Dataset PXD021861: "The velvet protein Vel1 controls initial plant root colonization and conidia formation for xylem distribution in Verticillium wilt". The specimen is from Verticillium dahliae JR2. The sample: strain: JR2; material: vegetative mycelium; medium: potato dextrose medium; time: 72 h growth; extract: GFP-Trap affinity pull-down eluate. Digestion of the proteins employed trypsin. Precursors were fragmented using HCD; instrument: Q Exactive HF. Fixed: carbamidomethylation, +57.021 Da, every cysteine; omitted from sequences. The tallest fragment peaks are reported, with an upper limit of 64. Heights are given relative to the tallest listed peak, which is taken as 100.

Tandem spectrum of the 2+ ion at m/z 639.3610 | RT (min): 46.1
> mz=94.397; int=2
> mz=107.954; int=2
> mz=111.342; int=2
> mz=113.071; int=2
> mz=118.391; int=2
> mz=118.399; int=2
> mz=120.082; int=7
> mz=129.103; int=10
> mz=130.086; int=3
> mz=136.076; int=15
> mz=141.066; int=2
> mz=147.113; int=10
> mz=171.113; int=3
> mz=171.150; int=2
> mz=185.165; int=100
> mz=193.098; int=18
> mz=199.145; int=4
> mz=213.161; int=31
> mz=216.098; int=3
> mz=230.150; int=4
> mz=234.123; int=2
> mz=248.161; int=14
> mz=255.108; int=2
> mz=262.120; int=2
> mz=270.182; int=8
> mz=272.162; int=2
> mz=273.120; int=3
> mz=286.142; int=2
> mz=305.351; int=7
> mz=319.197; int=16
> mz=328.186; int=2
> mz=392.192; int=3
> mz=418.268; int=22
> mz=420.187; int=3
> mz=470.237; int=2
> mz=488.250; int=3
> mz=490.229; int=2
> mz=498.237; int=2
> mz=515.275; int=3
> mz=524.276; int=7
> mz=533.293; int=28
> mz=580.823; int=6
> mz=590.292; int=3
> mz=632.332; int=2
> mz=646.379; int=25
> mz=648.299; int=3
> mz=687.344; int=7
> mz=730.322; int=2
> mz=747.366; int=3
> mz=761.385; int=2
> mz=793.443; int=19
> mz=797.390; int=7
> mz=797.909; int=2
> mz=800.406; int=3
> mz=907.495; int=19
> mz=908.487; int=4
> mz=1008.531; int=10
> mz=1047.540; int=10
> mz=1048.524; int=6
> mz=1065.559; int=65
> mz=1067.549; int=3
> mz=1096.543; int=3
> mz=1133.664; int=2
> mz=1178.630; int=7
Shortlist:
* VLGTNFIDVATK - high
Chemical formula: C58H96N14O18; Theoretical neutral mass: 1276.7027 Da; Precursor error: +3.7 ppm; Observed mass: 1276.707 Da; Order not shown by the fragments: none
Fragment assignments:
> mz=94.397; int=2; assignment=?
> mz=107.954; int=2; assignment=?
> mz=111.342; int=2; assignment=?
> mz=113.071; int=2; assignment=?
> mz=118.391; int=2; assignment=?
> mz=118.399; int=2; assignment=?
> mz=120.082; int=7; assignment=imm F
> mz=129.103; int=10; assignment=y1-H2O
> mz=130.086; int=3; assignment=y1-NH3
> mz=136.076; int=15; assignment=?
> mz=141.066; int=2; assignment=?
> mz=147.113; int=10; assignment=y1
> mz=171.113; int=3; assignment=internal LG
> mz=171.150; int=2; assignment=?
> mz=185.165; int=100; assignment=a2
> mz=193.098; int=18; assignment=?
> mz=199.145; int=4; assignment=?
> mz=213.161; int=31; assignment=b2
> mz=216.098; int=3; assignment=internal TN
> mz=230.150; int=4; assignment=y2-H2O
> mz=234.123; int=2; assignment=internal NF-CO
> mz=248.161; int=14; assignment=y2
> mz=255.108; int=2; assignment=internal GTN-H2O
> mz=262.120; int=2; assignment=internal NF
> mz=270.182; int=8; assignment=b3
> mz=272.162; int=2; assignment=internal LGT
> mz=273.120; int=3; assignment=internal GTN
> mz=286.142; int=2; assignment=internal DVA
> mz=305.351; int=7; assignment=?
> mz=319.197; int=16; assignment=y3
> mz=328.186; int=2; assignment=internal IDV
> mz=392.192; int=3; assignment=?
> mz=418.268; int=22; assignment=y4
> mz=420.187; int=3; assignment=internal GTNF
> mz=470.237; int=2; assignment=?
> mz=488.250; int=3; assignment=?
> mz=490.229; int=2; assignment=internal NFID
> mz=498.237; int=2; assignment=?
> mz=515.275; int=3; assignment=y5-H2O
> mz=524.276; int=7; assignment=y10-H2O 2+
> mz=533.293; int=28; assignment=y5
> mz=580.823; int=6; assignment=y11-H2O 2+
> mz=590.292; int=3; assignment=?
> mz=632.332; int=2; assignment=b6
> mz=646.379; int=25; assignment=y6
> mz=648.299; int=3; assignment=?
> mz=687.344; int=7; assignment=?
> mz=730.322; int=2; assignment=?
> mz=747.366; int=3; assignment=?
> mz=761.385; int=2; assignment=?
> mz=793.443; int=19; assignment=y7
> mz=797.390; int=7; assignment=?
> mz=797.909; int=2; assignment=?
> mz=800.406; int=3; assignment=?
> mz=907.495; int=19; assignment=y8
> mz=908.487; int=4; assignment=?
> mz=1008.531; int=10; assignment=y9
> mz=1047.540; int=10; assignment=y10-H2O
> mz=1048.524; int=6; assignment=y10-NH3
> mz=1065.559; int=65; assignment=y10
> mz=1067.549; int=3; assignment=?
> mz=1096.543; int=3; assignment=?
> mz=1133.664; int=2; assignment=?
> mz=1178.630; int=7; assignment=y11